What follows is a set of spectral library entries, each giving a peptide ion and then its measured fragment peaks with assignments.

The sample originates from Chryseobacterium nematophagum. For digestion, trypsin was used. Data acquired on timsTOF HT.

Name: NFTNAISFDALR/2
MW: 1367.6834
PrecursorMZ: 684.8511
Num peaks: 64
234.125 3 a2
287.135 3 internal TNA
345.156 6 b3-H2O
359.240 9 y3
363.170 5 b3
417.155 2
434.202 3 internal FTNA
444.183 2
459.202 3 b4-H2O
460.179 2
474.270 5 y4
477.218 2
489.244 2
498.327 2
503.224 4
513.208 2
514.196 3
514.259 2
520.258 2
530.227 10
531.219 6 b5-NH3
545.284 3 y10-H2O(2+)
545.797 3
548.248 18 b5
548.266 2
554.296 2 y10(2+)
557.279 2
599.294 2
603.326 2 y5-H2O
616.306 2
621.339 19 y5
623.811 2
632.826 3
644.298 5
644.312 4
667.341 3
676.337 5 parent-NH3(2+)
690.343 3
690.368 2
708.370 100 y6
762.391 2
821.454 60 y7
832.450 2
870.410 5
891.445 5
892.491 34 y8
894.488 3
902.472 3
989.506 10 y9-NH3
995.488 3
1006.535 40 y9
1007.571 2
1090.554 4 y10-NH3
1090.581 2
1103.598 2
1107.582 60 y10
1246.614 5
1255.725 5
1264.635 4
1264.640 4
1315.648 2
1333.650 7
1334.677 2
1350.683 20
Chance of being right: 99%